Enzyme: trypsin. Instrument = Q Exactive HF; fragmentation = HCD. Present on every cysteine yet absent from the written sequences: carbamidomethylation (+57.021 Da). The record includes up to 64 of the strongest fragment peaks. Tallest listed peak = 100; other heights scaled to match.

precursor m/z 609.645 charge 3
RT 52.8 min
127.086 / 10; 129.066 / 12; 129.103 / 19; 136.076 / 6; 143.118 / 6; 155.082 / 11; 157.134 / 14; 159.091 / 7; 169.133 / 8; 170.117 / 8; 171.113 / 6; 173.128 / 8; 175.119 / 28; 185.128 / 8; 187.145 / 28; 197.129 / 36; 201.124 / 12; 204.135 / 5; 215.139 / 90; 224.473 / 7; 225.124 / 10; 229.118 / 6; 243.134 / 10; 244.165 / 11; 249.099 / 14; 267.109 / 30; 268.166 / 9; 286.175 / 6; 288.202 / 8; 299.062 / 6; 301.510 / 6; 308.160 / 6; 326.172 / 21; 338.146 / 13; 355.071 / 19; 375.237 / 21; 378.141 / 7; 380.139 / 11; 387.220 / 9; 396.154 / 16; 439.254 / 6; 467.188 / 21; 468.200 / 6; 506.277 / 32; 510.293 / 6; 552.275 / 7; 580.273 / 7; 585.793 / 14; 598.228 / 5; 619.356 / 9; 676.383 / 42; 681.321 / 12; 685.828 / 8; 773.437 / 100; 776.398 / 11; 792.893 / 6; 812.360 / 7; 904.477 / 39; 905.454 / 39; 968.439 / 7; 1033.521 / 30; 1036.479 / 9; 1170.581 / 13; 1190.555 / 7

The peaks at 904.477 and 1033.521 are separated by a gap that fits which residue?
Subtraction gives 129.044, which matches the residue mass of glutamate (E) (129.043).

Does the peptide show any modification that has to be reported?
No.

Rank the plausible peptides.
EITLAEHEMPGLMSIR
Assignment confidence: 98%

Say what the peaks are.
ion	m/z
int PG-CO	127.086
int GL-CO	143.118
int PG	155.082
int LA-CO	157.134
int GL	171.113
int SI-CO	173.128
y1	175.119
int LA	185.128
int SI	201.124
a2	215.139
b2-H2O	225.124
b2	243.134
int EH-H2O	249.099
int EH	267.109
int PGL	268.166
int TLA	286.175
y2	288.202
b3-H2O	326.172
int AEH	338.146
y3	375.237
int EHE-H2O	378.141
y7 2+	387.220
int EHE	396.154
b4-H2O	439.254
int AEHE	467.188
y4	506.277
b5-H2O	510.293
y10 2+	585.793
y5	619.356
y6	676.383
y12 2+	685.828
y7	773.437
b7-H2O	776.398
y14 2+	792.893
y8	904.477
y9	1033.521
b9-H2O	1036.479
y10	1170.581
b11-H2O	1190.555